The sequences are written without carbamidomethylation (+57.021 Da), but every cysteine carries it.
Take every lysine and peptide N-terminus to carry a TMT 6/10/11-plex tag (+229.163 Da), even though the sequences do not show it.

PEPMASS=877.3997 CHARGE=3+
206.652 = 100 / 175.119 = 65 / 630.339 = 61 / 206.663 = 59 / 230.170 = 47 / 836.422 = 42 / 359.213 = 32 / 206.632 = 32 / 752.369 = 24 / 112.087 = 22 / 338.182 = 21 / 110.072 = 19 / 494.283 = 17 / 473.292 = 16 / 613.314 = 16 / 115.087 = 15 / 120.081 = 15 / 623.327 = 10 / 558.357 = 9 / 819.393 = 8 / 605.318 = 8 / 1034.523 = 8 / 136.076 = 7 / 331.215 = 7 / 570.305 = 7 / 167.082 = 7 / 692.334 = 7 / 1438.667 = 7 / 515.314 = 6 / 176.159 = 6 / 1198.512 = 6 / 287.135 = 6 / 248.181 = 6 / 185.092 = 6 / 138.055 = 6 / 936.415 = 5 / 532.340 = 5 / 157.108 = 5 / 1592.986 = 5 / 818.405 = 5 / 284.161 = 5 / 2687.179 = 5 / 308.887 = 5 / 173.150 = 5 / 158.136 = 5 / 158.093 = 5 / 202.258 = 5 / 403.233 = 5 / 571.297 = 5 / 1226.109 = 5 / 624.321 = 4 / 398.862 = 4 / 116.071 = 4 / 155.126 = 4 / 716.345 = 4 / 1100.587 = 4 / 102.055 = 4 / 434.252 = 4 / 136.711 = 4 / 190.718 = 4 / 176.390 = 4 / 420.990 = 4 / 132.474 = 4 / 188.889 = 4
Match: ERDHS[+79.9663]PTPSVFNSDEERYR
Assignment confidence: 0.70
Alternatives: ERDHSPT[+79.9663]PSVFNSDEERYR [0.15]; ERDHSPTPS[+79.9663]VFNSDEERYR [0.10]
Source protein: Pre-mRNA 3'-end-processing factor FIP1 (FIP1L1, Q6UN15)
Position in protein: 488-506
Taxon: Homo sapiens
Measured neutral mass: 2629.177 Da
Fragment ions (best match):
206.652 = 100 = n/a / 175.119 = 65 = y1 / 630.339 = 61 = b3 / 206.663 = 59 = n/a / 230.170 = 47 = whole tag / 836.422 = 42 = b5-H3PO4 / 359.213 = 32 = b1 / 206.632 = 32 = n/a / 752.369 = 24 = y5 / 112.087 = 22 = immonium R-NH3 / 338.182 = 21 = y2 / 110.072 = 19 = immonium H / 494.283 = 17 = y3 / 473.292 = 16 = n/a / 613.314 = 16 = b3-NH3 / 115.087 = 15 = n/a / 120.081 = 15 = immonium F / 623.327 = 10 = y4 / 558.357 = 9 = n/a / 819.393 = 8 = n/a / 605.318 = 8 = y4-H2O / 1034.523 = 8 = b7-H3PO4 / 136.076 = 7 = immonium Y / 331.215 = 7 = a1 / 570.305 = 7 = n/a / 167.082 = 7 = PS-H2O internal / 692.334 = 7 = n/a / 1438.667 = 7 = n/a / 515.314 = 6 = b2 / 176.159 = 6 = n/a / 1198.512 = 6 = y9-NH3 / 287.135 = 6 = n/a / 248.181 = 6 = n/a / 185.092 = 6 = PS internal / 138.055 = 6 = n/a / 936.415 = 5 = y7-H2O / 532.340 = 5 = n/a / 157.108 = 5 = y1-H2O / 1592.986 = 5 = n/a / 818.405 = 5 = n/a / 284.161 = 5 = PSV internal / 2687.179 = 5 = n/a / 308.887 = 5 = n/a / 173.150 = 5 = n/a / 158.136 = 5 = n/a / 158.093 = 5 = y1-NH3 / 202.258 = 5 = n/a / 403.233 = 5 = n/a / 571.297 = 5 = n/a / 1226.109 = 5 = n/a / 624.321 = 4 = y4 13C / 398.862 = 4 = n/a / 116.071 = 4 = n/a / 155.126 = 4 = n/a / 716.345 = 4 = n/a / 1100.587 = 4 = n/a / 102.055 = 4 = immonium E / 434.252 = 4 = n/a / 136.711 = 4 = n/a / 190.718 = 4 = n/a / 176.390 = 4 = n/a / 420.990 = 4 = n/a / 132.474 = 4 = n/a / 188.889 = 4 = n/a

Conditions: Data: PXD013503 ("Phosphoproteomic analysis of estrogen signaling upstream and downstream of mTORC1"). The origin of the sample is Homo sapiens. The experiment used Q Exactive as its mass spectrometer.